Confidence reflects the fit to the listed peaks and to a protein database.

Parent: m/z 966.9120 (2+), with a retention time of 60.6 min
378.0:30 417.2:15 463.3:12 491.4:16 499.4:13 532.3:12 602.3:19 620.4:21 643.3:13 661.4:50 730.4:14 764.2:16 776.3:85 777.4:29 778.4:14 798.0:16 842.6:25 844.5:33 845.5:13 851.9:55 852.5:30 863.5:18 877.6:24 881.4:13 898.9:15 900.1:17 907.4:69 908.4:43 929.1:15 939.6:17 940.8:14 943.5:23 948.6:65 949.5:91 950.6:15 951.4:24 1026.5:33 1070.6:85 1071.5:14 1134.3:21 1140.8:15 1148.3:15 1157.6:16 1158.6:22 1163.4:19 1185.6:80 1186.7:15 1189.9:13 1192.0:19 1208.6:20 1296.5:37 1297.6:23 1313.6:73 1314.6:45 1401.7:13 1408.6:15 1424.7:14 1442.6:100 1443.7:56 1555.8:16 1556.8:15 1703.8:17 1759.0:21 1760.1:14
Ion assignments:
417.2 → y3 +EIR
532.3 → y4 +D
661.4 → y5 +E
776.3 → y6 +D
907.4 → y7 +M
1070.6 → y8 +Y
1185.6 → y9 +D
1313.6 → y10 +Q
1442.6 → y11 +E
1555.8 → y12 +I
851.9 → y13++ +F
491.4 → b4
620.4 → b5 +E
863.5 → b7 +QD
1026.5 → b8 +Y
1157.6 → b9 +M
1401.7 → b11 +DE
643.3 → y5-H2O
1296.5 → y10-NH3
1424.7 → y11-H2O
602.3 → b5-H2O
730.4 → b6-H2O
463.3 → a4
777.4 → y6 isotope
908.4 → y7 isotope
1071.5 → y8 isotope
1186.7 → y9 isotope
1297.6 → y10-NH3 isotope
1314.6 → y10 isotope
1443.7 → y11 isotope
1556.8 → y12 isotope
Possible identities:
1) TEFIEQDYMDEDEIR (confidence 0.99)
Chemical formula: C82H121N19O33S; Theoretical neutral mass: 1931.8095 Da; Protein's organism: Butyrivibrio fibrisolvens; Order not shown by the fragments: T1-E2, E13-R15

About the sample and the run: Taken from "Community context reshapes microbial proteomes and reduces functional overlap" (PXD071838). Cleaved with trypsin. Fragmentation was done with CID. Low-resolution MS/MS; allow 0.5 m/z on fragment masses.